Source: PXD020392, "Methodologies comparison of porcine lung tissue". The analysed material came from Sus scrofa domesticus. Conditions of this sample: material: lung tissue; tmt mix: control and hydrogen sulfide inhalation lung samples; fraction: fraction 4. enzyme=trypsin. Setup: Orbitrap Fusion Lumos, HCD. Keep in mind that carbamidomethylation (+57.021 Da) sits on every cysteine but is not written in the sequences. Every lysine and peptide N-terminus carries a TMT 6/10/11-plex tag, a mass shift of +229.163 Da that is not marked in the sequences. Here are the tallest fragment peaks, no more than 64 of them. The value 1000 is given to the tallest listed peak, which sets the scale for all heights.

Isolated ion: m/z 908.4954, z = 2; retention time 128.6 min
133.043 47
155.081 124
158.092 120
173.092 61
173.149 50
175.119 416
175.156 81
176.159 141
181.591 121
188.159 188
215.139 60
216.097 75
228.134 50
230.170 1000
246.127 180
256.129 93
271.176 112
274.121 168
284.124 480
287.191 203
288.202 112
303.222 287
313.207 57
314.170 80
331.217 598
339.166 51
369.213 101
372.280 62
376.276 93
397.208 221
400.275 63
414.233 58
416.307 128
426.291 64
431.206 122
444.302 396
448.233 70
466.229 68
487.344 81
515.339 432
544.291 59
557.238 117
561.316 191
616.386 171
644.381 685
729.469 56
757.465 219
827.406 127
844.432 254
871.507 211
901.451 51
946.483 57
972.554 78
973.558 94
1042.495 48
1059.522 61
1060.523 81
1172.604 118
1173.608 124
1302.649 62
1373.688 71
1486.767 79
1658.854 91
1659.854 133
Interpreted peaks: intact tag (230.170) | b4 (644.381) | b1 (331.217) | internal PGE (284.124) | b3 (515.339) | y1 (175.119) | b2 (444.302) | a1 (303.222) | y7 (844.432) | internal PGEL (397.208) | b5 (757.465) | b6 (871.507) | y4 (561.316) | internal LC-CO (246.127) | a4 (616.386) | internal LC (274.121) | a2 (416.307) | y7-NH3 (827.406) | internal PG (155.081) | y10 isotope (1173.608) | y3-NH3 (431.206) | y1-NH3 (158.092) | y10 (1172.604) | internal PGELC (557.238) | y2-NH3 (271.176) | y2 (288.202) | b7 isotope (973.558) | internal TPG (256.129) | a3 (487.344) | y9 isotope (1060.523) | internal LAE (314.170) | b7 (972.554) | internal NT (216.097) | y3 (448.233) | b2-H2O (426.291) | y9 (1059.522) | y4-NH3 (544.291) | a5 (729.469) | internal LN (228.134) | y9-NH3 (1042.495) | imm(C(cam)) (133.043)
Top candidate: TLAELNTPGELCIR (near certain)
Formula: C75[13C]4H135N20[15N]O25S
Error: -0.0 ppm
Explained intensity: 80%
Backbone bonds with an ion: 11 of 13
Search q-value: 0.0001
Residues the ladder does not order: P8-E10